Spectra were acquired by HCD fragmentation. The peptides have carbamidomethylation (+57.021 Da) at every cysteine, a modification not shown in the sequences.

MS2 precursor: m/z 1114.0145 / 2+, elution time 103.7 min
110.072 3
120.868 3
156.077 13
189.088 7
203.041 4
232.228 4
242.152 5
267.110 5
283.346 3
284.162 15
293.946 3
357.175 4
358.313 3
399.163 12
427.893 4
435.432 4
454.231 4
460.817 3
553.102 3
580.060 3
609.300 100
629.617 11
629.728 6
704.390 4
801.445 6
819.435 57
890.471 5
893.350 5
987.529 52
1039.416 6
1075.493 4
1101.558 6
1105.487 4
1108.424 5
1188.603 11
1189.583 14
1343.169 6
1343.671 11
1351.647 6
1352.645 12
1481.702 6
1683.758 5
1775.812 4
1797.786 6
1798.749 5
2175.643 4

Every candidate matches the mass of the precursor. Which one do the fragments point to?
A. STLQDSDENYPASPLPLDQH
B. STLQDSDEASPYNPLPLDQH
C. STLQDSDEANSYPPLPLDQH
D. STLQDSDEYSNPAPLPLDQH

The peptide is STLQDSDEYSNPAPLPLDQH (D).

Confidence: 99%
Peak labels: y5 at 609.30 | y7 at 819.44 | y9 at 987.53 | b3-H2O at 284.16 | y1 at 156.08 | y3 at 399.16 | y11 at 1188.60 | b2 at 189.09 | y12 at 1351.65 | b9 at 1039.42 | y16 at 1797.79 | y10 at 1101.56 | y8 at 890.47 | b10-H2O at 1108.42 | internal-LQ at 242.15 | y2-NH3 at 267.11 | internal-PLDQ at 454.23 | p-NH3^2 at 1105.49 | internal-LQD at 357.18 | imm. H at 110.07